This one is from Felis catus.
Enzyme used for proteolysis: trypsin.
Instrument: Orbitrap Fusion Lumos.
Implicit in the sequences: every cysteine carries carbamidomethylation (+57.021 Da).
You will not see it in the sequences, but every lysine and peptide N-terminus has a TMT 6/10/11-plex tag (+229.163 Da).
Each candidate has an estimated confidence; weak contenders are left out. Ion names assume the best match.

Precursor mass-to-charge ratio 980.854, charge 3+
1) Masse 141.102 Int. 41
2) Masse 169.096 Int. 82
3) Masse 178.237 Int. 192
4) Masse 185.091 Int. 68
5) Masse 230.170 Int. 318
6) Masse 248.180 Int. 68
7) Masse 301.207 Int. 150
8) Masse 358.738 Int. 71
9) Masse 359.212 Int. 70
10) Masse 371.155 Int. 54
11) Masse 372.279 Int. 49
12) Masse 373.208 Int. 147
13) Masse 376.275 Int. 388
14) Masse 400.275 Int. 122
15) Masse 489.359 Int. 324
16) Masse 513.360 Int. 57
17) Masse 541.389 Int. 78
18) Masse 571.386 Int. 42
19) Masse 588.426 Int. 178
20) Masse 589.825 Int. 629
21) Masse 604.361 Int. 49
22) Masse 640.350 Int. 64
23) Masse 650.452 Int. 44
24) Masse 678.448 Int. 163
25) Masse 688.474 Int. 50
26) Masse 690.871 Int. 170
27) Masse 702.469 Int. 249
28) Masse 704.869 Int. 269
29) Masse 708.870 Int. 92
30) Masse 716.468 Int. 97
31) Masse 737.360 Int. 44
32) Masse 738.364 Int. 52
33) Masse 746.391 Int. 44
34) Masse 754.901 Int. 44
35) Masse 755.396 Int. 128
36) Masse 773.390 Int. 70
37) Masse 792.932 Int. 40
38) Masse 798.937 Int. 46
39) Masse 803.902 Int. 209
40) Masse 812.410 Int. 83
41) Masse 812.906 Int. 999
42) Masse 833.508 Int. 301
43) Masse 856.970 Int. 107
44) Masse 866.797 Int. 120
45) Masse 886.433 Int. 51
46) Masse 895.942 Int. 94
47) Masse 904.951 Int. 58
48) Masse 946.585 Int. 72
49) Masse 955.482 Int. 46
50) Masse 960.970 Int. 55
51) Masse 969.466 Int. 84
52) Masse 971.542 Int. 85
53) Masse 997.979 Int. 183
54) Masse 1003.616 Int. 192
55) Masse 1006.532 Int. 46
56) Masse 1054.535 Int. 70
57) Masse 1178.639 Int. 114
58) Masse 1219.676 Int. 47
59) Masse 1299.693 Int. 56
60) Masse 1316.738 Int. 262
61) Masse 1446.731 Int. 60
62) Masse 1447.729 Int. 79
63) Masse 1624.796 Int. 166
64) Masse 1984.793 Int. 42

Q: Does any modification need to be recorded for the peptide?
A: None.

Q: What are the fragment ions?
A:
376.275: y_1
489.359: y_2
588.426: y_3
702.469: y_4
833.508: y_5
946.585: y_6
1003.616: y_7
1316.738: y_10
359.212: b_1
716.468: b_2
358.738: b_2++
1178.639: b_6
589.825: b_6++
640.350: b_7++
704.869: b_8++
755.396: b_9++
1624.796: b_10
812.906: b_10++
904.951: b_12++
969.466: b_13++
997.979: b_14++
746.391: b_9-H2O++
803.902: b_10-H2O++
895.942: b_12-H2O++
688.474: a_2
185.091: PS internal
371.155: PSEG internal
230.170: tag ion

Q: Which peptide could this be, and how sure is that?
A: EKPSYDTETDPSEGLMNVLK, confident

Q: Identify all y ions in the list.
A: y1, y2, y3, y4, y5, y6, y7 and y10.